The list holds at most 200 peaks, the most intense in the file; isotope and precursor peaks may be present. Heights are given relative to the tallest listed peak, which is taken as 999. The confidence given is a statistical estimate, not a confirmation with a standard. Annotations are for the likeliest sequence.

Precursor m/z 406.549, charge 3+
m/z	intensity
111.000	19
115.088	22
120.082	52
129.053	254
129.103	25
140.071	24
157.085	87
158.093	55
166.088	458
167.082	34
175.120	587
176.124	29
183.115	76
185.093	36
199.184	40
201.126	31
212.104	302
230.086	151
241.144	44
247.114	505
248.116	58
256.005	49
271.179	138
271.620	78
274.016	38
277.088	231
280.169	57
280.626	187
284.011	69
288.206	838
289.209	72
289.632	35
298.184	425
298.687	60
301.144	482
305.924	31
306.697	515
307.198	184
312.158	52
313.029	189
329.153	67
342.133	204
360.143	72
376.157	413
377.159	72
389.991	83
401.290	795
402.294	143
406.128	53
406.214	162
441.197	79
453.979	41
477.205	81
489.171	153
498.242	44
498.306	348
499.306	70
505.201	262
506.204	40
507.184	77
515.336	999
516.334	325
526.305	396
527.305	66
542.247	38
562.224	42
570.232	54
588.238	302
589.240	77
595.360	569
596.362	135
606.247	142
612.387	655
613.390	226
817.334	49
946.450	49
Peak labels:
ion	m/z
y1	175.120
y2	288.206
y3	401.290
y4	515.336
y5	612.387
y5^2+	306.697
b2	247.114
b3	376.157
b4	505.201
b5	606.247
y1-NH3	158.093
y2-NH3	271.179
y4-NH3	498.306
y5-NH3	595.360
y5-NH3^2+	298.184
b2-CH4SO	183.115
b3-CH4SO	312.158
b5-CH4SO	542.247
b5-H2O	588.238
a4	477.205
internal PN	212.104
internal M[Oxidation]E	277.088
internal EET-H2O	342.133
internal EET	360.143
internal M[Oxidation]EE	406.128
internal M[Oxidation]EET	507.184
y1 iso1	176.124
b2 iso1	248.116
y2 iso1	289.209
y5-NH3^2+ iso1	298.687
y5^2+ iso1	307.198
b3 iso1	377.159
y3 iso1	402.294
y4-NH3 iso1	499.306
b4 iso1	506.204
b5-H2O iso1	589.240
y5-NH3 iso1	596.362
y5 iso1	613.390
Peptide matches:
1. VM[Oxidation]EETPNILR - high
Backbone bonds with an ion: 8 of 9 | From protein: Rab11 family-interacting protein 1 (RAB11FIP1, Q6WKZ4) | Location: 1262-1271 | Observed mass: 1216.625 Da | Order taken from the database: V1-M2

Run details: The sample is from Homo sapiens. Protein digestion was performed with trypsin. Fragmented using HCD.